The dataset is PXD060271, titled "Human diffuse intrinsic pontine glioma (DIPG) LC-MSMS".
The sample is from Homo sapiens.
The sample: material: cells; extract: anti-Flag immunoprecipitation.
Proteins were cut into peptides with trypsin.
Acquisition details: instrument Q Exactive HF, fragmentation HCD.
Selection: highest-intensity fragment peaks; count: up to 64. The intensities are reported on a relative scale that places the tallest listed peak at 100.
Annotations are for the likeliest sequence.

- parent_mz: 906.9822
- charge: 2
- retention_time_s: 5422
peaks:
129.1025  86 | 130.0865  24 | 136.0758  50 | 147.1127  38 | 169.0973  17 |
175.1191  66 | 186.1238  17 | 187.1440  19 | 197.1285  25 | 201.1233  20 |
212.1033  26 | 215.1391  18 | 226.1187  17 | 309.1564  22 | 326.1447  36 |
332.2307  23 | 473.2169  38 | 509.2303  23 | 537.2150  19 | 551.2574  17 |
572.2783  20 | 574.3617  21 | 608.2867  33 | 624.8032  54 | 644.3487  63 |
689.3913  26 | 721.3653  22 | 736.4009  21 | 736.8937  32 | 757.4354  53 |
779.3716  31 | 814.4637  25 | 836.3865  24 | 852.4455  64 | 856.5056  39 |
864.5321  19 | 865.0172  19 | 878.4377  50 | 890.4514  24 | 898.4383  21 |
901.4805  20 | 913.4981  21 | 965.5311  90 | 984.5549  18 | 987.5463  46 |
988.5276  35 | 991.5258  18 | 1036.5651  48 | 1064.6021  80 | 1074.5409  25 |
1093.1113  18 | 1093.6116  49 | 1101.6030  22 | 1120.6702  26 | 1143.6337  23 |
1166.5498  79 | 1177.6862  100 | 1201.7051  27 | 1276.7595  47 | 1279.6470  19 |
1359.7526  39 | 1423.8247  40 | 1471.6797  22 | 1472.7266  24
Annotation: 147.1127 is y1 +K | 332.2307 is y2 +K(cam) | 574.3617 is y4 +EI | 689.3913 is y5 +D | 852.4455 is y6 +Y | 965.5311 is y7 +L | 1064.6021 is y8 +V | 1177.6862 is y9 +L | 1276.7595 is y10 +V | 1423.8247 is y11 +F | 537.2150 is b6 | 129.1025 is y1-H2O | 130.0865 is y1-NH3 | 326.1447 is b5-CH4SO | 473.2169 is b6-CH4SO | 136.0758 is imm(Y)
Top candidate: GM(ox)GGAFVLVLYDEIK(cam)K
Match confidence: tentative
Alternative assignments: GM(ox)GGAFVLVLYDELK(cam)K (tentative)
The sequence fits with Ile and with Leu.